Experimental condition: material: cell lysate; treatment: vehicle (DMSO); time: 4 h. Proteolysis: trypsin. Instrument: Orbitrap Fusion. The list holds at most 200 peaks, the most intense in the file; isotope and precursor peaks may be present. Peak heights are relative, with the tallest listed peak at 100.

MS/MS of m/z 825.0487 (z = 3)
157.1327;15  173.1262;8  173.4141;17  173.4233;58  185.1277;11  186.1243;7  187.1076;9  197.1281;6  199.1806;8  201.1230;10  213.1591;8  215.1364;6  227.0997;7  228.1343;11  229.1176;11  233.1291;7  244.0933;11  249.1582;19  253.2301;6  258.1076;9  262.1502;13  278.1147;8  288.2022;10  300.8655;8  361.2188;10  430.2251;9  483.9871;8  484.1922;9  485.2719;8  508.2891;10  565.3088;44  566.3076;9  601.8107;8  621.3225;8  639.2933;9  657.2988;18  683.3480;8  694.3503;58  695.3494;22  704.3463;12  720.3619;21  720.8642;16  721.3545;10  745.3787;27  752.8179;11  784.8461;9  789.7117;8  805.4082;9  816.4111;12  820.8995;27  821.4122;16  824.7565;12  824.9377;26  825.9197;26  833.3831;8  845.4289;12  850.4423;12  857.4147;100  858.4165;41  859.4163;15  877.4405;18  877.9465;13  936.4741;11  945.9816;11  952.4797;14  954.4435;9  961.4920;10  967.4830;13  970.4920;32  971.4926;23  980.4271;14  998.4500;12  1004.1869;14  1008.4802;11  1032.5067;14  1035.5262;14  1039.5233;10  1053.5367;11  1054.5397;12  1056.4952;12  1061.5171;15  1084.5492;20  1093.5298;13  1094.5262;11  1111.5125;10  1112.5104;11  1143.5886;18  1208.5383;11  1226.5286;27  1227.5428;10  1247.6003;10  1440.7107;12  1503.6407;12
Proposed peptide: ENLHYPDELDYNLYEGFVSR
Conf.: 0.99
Competing matches: none close
Modifications: none
Molecular formula: C112H157N27O37
Intensity explained: 38%
Backbone bonds with an ion: 12 of 19
Source protein: Putative dihydropyrimidinase (CLOSTASPAR_04531, C0D5I5)
Location: 422-441
Protein's organism: [Clostridium] asparagiforme
Stretches of unproven order: E1-N2, L3-Y5, P6-L9, S19-R20
Fragment matches: 262.1502 y2; 361.2188 y3; 508.2891 y4; 565.3088 y5; 694.3503 y6; 857.4147 y7; 970.4920 y8; 1084.5492 y9; 1247.6003 y10; 244.0933 b2; 657.2988 b5; 1111.5125 b9; 1226.5286 b10; 1503.6407 b12; 952.4797 y8-H2O; 639.2933 b5-H2O; 1208.5383 b10-H2O; 566.3076 y5+i; 695.3494 y6+i; 858.4165 y7+i; 859.4163 y7+2i; 971.4926 y8+i; 1112.5104 b9+i